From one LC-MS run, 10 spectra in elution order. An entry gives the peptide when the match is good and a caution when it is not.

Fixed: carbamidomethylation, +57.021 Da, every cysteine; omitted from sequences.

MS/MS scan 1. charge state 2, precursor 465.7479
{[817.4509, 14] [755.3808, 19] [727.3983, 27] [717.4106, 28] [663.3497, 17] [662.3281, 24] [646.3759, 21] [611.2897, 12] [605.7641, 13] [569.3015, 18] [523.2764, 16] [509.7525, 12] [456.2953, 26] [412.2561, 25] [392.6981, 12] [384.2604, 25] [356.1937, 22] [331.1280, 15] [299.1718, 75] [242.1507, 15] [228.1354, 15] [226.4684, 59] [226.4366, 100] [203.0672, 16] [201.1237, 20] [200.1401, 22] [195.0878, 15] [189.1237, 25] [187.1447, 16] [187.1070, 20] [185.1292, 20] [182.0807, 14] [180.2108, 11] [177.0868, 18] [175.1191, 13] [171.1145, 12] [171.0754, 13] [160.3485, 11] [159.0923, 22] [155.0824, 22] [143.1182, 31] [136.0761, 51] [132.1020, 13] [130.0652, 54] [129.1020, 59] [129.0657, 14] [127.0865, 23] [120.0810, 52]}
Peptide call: no reliable match
Observed mass: 929.481 Da

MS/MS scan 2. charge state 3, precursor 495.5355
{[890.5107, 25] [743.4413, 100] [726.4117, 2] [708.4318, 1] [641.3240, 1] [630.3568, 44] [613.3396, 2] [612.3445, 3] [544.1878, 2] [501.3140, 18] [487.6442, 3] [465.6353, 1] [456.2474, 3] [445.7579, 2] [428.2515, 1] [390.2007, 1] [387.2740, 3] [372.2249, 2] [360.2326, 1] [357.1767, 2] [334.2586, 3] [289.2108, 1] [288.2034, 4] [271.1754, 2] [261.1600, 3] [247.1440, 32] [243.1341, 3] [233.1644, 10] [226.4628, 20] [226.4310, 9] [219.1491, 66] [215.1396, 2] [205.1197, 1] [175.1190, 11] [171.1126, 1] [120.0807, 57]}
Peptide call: no peptide assigned
Observed mass: 1483.585 Da
Several fragments fit a peptide of similar m/z: VFLENVIR [z=2] - y1 175.1190, b2 247.1440, y2 288.2034, y3 387.2740, y4 501.3140, y5 630.3568, y6 743.4413, y7 890.5107

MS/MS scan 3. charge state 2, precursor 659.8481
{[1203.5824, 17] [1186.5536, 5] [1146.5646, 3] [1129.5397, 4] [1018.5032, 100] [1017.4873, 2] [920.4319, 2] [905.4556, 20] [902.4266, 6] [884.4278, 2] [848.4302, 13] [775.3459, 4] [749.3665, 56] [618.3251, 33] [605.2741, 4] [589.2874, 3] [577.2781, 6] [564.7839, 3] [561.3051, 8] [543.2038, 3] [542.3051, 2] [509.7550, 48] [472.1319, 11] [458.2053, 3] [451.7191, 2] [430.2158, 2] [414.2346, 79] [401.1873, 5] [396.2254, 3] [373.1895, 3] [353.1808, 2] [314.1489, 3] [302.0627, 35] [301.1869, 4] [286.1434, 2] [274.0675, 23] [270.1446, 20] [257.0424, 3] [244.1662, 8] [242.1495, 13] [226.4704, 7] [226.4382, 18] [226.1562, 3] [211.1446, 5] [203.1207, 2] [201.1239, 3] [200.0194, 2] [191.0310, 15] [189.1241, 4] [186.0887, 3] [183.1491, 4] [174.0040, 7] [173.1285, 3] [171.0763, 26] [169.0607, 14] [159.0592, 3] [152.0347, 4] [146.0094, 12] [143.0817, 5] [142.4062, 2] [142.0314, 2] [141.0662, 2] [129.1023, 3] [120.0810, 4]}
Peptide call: no reliable match
Observed mass: 1317.682 Da

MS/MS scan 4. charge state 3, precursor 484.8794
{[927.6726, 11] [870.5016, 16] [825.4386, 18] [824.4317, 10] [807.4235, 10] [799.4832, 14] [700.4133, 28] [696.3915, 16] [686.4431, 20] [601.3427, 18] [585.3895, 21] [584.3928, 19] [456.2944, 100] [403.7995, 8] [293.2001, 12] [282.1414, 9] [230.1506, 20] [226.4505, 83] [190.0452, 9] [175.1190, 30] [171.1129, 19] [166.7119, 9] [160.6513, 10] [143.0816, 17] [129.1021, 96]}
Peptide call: no reliable match
Observed mass: 1451.616 Da

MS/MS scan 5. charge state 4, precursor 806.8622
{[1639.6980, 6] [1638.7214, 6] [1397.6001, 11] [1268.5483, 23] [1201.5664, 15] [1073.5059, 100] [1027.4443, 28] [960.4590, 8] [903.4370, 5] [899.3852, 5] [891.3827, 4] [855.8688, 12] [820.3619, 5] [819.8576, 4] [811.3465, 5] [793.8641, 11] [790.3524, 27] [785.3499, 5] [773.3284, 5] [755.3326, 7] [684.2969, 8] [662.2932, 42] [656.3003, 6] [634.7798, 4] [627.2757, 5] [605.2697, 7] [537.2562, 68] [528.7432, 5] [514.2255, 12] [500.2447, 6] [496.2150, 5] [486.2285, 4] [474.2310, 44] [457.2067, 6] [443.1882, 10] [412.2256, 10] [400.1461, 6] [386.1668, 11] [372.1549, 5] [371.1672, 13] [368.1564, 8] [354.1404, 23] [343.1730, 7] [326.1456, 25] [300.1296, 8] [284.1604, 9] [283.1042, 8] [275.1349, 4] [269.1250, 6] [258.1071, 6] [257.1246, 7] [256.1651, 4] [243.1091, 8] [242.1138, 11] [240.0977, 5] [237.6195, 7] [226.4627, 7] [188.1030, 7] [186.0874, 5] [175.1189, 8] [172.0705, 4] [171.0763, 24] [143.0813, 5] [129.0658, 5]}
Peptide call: no reliable match
Observed mass: 3223.420 Da

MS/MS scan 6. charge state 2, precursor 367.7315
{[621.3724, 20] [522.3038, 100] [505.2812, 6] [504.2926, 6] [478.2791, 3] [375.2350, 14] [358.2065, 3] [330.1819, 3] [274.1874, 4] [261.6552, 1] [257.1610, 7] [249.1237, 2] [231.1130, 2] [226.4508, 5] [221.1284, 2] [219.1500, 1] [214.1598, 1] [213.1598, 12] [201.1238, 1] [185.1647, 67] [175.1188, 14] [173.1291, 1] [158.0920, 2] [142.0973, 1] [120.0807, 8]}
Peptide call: unidentified
Observed mass: 733.448 Da

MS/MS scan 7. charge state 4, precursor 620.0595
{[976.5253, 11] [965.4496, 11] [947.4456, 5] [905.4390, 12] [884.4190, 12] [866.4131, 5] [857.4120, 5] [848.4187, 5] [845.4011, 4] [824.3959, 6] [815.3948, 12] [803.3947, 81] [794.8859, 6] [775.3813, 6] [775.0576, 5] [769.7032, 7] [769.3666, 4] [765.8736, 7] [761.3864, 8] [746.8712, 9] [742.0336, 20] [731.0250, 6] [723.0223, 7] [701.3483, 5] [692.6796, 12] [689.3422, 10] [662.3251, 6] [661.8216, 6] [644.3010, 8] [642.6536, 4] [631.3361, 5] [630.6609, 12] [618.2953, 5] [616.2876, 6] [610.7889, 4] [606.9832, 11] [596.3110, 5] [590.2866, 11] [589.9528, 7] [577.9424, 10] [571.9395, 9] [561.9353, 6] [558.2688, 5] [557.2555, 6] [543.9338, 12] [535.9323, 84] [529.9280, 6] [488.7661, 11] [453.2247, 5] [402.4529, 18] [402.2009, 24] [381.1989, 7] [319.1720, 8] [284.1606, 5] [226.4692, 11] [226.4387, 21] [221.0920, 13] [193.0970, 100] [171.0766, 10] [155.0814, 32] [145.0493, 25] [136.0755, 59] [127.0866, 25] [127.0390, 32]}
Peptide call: unassigned
Observed mass: 2476.209 Da

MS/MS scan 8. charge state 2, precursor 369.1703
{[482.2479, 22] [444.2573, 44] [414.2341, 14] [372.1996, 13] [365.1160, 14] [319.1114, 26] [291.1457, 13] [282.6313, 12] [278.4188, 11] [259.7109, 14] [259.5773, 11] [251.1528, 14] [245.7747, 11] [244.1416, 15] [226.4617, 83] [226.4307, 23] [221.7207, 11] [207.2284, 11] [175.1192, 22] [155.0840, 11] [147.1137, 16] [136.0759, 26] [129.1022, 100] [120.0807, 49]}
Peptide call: unidentified
Observed mass: 736.326 Da

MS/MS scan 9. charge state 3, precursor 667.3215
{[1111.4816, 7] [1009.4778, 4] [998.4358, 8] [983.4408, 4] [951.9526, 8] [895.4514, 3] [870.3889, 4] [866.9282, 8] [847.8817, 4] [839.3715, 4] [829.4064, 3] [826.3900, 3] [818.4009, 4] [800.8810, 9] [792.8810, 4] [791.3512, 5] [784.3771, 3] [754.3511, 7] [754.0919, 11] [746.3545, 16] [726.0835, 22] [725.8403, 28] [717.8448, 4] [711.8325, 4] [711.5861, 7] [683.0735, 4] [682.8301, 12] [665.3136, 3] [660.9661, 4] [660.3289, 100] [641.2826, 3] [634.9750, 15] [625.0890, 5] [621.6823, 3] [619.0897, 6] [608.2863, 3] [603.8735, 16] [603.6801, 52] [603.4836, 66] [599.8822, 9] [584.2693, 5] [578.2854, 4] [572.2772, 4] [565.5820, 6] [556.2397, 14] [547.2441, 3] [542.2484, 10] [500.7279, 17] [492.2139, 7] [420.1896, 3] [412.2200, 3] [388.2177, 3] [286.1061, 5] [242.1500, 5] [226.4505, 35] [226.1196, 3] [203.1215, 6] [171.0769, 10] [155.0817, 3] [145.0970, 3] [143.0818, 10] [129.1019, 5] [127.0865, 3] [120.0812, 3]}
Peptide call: not identified
Observed mass: 1998.943 Da

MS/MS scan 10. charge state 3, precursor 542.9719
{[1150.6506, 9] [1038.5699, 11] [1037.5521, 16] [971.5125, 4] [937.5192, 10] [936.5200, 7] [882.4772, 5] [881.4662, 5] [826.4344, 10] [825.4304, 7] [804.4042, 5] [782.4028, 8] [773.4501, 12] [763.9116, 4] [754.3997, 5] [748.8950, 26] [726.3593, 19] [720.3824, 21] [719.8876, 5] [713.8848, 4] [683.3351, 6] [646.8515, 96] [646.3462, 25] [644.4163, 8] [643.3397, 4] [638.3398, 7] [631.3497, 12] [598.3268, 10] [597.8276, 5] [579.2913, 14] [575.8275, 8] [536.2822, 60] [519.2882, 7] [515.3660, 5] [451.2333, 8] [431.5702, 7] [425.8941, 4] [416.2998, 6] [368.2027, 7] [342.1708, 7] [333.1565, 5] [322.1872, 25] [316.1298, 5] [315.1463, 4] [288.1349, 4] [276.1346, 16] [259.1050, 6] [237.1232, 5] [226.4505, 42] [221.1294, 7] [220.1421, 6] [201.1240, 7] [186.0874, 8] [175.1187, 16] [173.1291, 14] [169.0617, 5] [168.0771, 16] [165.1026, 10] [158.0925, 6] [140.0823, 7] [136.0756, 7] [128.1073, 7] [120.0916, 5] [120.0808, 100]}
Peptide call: no confident match
Observed mass: 1625.894 Da
Several fragments fit a peptide of similar m/z: QGFPNRVVFQEFR [z=3] - y1 175.1187, b2 186.0874, y2 322.1872, b3 333.1565, y3 451.2333, y4 579.2913, y5 726.3593, y6 825.4304

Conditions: The sample was prepared from Homo sapiens. Experimental condition: material: decellularized placental extracellular matrix. Proteolytic enzyme: trypsin. The instrument used was Orbitrap Exploris 480.